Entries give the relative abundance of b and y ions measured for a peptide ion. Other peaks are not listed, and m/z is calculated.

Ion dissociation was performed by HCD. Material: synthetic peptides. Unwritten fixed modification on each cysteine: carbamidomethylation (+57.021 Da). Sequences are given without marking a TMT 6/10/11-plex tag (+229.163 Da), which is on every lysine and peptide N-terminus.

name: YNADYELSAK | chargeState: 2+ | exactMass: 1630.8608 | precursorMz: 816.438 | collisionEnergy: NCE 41
m/z | intensità | assegnazione
693.341 | 999 | b4
376.276 | 440 | y1
985.446 | 410 | b6
393.234 | 400 | b1
507.276 | 390 | b2
534.345 | 350 | y3
856.404 | 240 | b5
447.313 | 230 | y2
647.429 | 200 | y4
939.535 | 160 | y6
578.314 | 150 | b3
776.472 | 90 | y5
1098.531 | 80 | b7
1185.562 | 60 | b8
1054.562 | 50 | y7
1239.642 | 40 | y9
END

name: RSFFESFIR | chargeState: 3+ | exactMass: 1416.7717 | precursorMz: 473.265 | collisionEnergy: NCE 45
m/z | intensità | assegnazione
175.119 | 999 | y1
522.303 | 330 | y4
448.745 | 290 | b5²⁺
193.639 | 250 | b1²⁺
651.346 | 170 | y5
288.203 | 130 | y2
492.261 | 120 | b6²⁺
237.155 | 110 | b2²⁺
384.224 | 110 | b4²⁺
798.414 | 100 | y6
896.483 | 100 | b5
386.271 | 70 | b1
310.690 | 60 | b3²⁺
945.483 | 60 | y7
620.372 | 50 | b3
1032.515 | 40 | y8
983.515 | 30 | b6
767.440 | 20 | b4
END

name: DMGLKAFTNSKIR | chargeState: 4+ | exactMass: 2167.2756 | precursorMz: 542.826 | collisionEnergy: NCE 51
m/z | intensità | assegnazione
175.119 | 999 | y1
345.197 | 929 | b1
533.259 | 859 | b3
502.304 | 679 | b5²⁺
646.343 | 340 | b4
537.823 | 300 | b6²⁺
476.238 | 290 | b2
288.203 | 150 | y2
1165.689 | 130 | y8
611.357 | 90 | b7²⁺
1094.652 | 90 | y7
366.750 | 80 | y4²⁺
947.584 | 70 | y6
732.493 | 60 | y4
547.830 | 50 | y7²⁺
583.348 | 50 | y8²⁺
474.295 | 40 | y6²⁺
645.461 | 40 | y3
718.902 | 40 | b9²⁺
762.418 | 30 | b10²⁺
323.234 | 20 | y3²⁺
423.772 | 20 | y5²⁺
END

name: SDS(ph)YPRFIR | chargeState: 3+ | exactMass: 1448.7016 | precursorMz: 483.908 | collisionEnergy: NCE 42
m/z | intensità | assegnazione
175.119 | 999 | y1
432.229 | 679 | b2
435.271 | 490 | y3
344.716 | 220 | y5²⁺
317.202 | 200 | b1
288.203 | 150 | y2
426.248 | 130 | y6²⁺
END

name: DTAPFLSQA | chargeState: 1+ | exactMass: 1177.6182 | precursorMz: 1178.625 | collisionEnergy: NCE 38
m/z | intensità | assegnazione
446.245 | 999 | b2
517.282 | 829 | b3
345.197 | 759 | b1
761.403 | 260 | b5
614.335 | 240 | b4
874.487 | 60 | b6
218.114 | 30 | y2
305.146 | 30 | y3
662.351 | 20 | y6
961.519 | 20 | b7
END

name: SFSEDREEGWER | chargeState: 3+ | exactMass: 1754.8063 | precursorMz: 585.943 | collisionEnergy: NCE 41
m/z | intensità | assegnazione
175.119 | 999 | y1
481.228 | 490 | y7²⁺
547.262 | 490 | y4
538.741 | 330 | y8²⁺
805.348 | 320 | y6
551.303 | 300 | b3
676.305 | 300 | y5
795.372 | 300 | b5
464.271 | 290 | b2
680.345 | 270 | b4
317.202 | 240 | b1
633.794 | 240 | b9²⁺
304.162 | 120 | y2
605.283 | 120 | b8²⁺
791.355 | 110 | b11²⁺
476.240 | 100 | b6²⁺
726.833 | 90 | b10²⁺
646.779 | 60 | y10²⁺
720.313 | 60 | y11²⁺
490.241 | 50 | y3
540.762 | 50 | b7²⁺
END

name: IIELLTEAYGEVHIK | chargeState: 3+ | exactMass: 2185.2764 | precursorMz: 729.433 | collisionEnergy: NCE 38
m/z | intensità | assegnazione
376.276 | 999 | y1
489.360 | 929 | y2
698.465 | 669 | b4
626.419 | 649 | y3
313.713 | 549 | y3²⁺
811.549 | 460 | b5
585.381 | 430 | b3
1112.676 | 320 | b8
912.597 | 270 | b6
1041.639 | 230 | b7
911.551 | 190 | y6
725.487 | 180 | y4
343.254 | 170 | b1
456.338 | 120 | b2
1074.615 | 90 | y7
363.247 | 70 | y4²⁺
1275.740 | 70 | b9
537.811 | 60 | y7²⁺
1145.652 | 60 | y8
1332.761 | 60 | b10
1461.804 | 60 | b11
854.530 | 50 | y5
456.279 | 40 | y6²⁺
573.329 | 40 | y8²⁺
849.469 | 40 | b13²⁺
END

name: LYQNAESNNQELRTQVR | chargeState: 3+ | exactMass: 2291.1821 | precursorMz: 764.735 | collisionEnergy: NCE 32
m/z | intensità | assegnazione
175.119 | 999 | y1
343.254 | 699 | b1
748.419 | 619 | b4
634.376 | 579 | b3
506.318 | 569 | b2
503.294 | 340 | y4
948.499 | 310 | b6
819.456 | 300 | b5
672.853 | 260 | y11²⁺
975.475 | 260 | y16²⁺
386.743 | 200 | y6²⁺
1059.542 | 190 | b16²⁺
402.246 | 130 | y3
1035.531 | 120 | b7
274.187 | 110 | y2
829.914 | 100 | y14²⁺
893.943 | 90 | y15²⁺
629.337 | 80 | y10²⁺
772.892 | 80 | y13²⁺
772.479 | 60 | y6
737.374 | 50 | y12²⁺
330.201 | 40 | y5²⁺
572.315 | 40 | y9²⁺
515.294 | 30 | y8²⁺
END

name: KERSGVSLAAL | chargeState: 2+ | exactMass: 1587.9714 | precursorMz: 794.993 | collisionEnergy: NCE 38
m/z | intensità | assegnazione
693.927 | 999 | b9²⁺
658.409 | 609 | b8²⁺
729.446 | 579 | b10²⁺
601.867 | 290 | b7²⁺
873.515 | 120 | y9
203.139 | 100 | y2
558.351 | 100 | b6²⁺
132.102 | 70 | y1
587.428 | 50 | b1
1002.558 | 50 | y10
508.816 | 40 | b5²⁺
1202.726 | 40 | b7
274.176 | 30 | y3
1315.810 | 30 | b8
872.572 | 20 | b3
1115.694 | 20 | b6
END

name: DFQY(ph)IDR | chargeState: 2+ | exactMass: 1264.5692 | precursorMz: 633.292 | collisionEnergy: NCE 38
m/z | intensità | assegnazione
175.119 | 999 | y1
620.324 | 470 | b3
345.197 | 380 | b1
921.387 | 250 | y6
863.354 | 230 | b4
1091.465 | 210 | b6
492.266 | 140 | b2
290.146 | 90 | y2
976.438 | 50 | b5
403.230 | 40 | y3
646.260 | 40 | y4
774.318 | 20 | y5
END

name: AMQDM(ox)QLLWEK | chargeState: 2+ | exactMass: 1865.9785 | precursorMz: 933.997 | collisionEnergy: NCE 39
m/z | intensità | assegnazione
376.276 | 999 | y1
301.207 | 899 | b1
675.333 | 839 | b4
691.398 | 539 | y3
505.318 | 500 | y2
432.248 | 440 | b2
560.306 | 270 | b3
804.482 | 250 | y4
917.566 | 90 | y5
950.427 | 60 | b6
822.369 | 30 | b5
1045.624 | 30 | y6
1063.511 | 30 | b7
END